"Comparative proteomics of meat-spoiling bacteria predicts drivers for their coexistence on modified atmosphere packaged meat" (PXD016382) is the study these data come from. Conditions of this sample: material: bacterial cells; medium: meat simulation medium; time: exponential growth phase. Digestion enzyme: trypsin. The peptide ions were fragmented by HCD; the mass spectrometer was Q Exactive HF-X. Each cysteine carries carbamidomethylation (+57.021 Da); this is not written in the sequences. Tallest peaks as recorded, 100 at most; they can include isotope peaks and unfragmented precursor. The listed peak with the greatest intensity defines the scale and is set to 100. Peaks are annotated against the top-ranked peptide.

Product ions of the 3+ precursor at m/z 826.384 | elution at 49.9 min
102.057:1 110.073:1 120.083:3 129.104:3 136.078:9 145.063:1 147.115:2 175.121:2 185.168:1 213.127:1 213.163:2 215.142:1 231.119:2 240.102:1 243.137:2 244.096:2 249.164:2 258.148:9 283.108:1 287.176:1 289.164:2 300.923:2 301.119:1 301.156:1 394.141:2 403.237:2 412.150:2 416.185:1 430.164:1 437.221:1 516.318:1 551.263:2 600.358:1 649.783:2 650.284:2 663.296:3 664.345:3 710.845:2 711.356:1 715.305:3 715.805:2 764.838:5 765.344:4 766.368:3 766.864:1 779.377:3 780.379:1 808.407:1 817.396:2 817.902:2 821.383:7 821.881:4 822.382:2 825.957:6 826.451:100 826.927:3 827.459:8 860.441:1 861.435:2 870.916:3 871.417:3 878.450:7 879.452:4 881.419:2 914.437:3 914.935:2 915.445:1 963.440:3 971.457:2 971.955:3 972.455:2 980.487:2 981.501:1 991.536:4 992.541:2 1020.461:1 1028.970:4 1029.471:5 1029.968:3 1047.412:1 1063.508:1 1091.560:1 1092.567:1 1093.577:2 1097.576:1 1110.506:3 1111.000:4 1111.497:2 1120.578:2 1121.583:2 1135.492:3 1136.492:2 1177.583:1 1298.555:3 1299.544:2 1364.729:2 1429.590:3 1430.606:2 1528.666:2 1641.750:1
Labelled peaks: 175.121 y1 +R, 289.164 y2 +N, 963.440 y8, 1135.492 y10 +GD, 1298.555 y11 +Y, 649.783 y11 2+, 1429.590 y12 +M, 715.305 y12 2+, 1528.666 y13 +V, 764.838 y13 2+, 1641.750 y14 +I, 821.383 y14 2+, 870.916 y15 2+ +V, 914.437 y16 2+ +S, 971.457 y17 2+ +N, 1028.970 y18 2+ +D, 1110.506 y19 2+ +Y, 145.063 b2 +SG, 258.148 b3 +L, 1020.461 y18-NH3 2+, 185.168 int. VI-CO, 213.163 int. VI, 231.119 int. VM, 244.096 int. EN, 301.156 int. NSV, 416.185 int. DNSV, 102.057 immonium E, 110.073 immonium H, 136.078 immonium Y, 650.284 y11 2+ M+1, 715.805 y12 2+ M+1, 765.344 y13 2+ M+1, 821.881 y14 2+ M+1, 822.382 y14 2+ M+2, 871.417 y15 2+ M+1, 914.935 y16 2+ M+1, 915.445 y16 2+ M+2, 971.955 y17 2+ M+1, 972.455 y17 2+ M+2, 1029.471 y18 2+ M+1, 1029.968 y18 2+ M+2, 1111.000 y19 2+ M+1, 1111.497 y19 2+ M+2, 1136.492 y10 M+1
Leading candidate: SGLYDNSVIVMYGDHYGTSENR [almost certain, 99%]
Mods: none
Bonds covered: 14 of 21
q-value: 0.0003
From protein: Lipoteichoic acid synthase (ltaSB, A0A1D2LX46)
Species: Brochothrix thermosphacta
Observed mass: 2476.130 Da
Residues the ladder does not order: S1-G2, G13-D14, H15-E20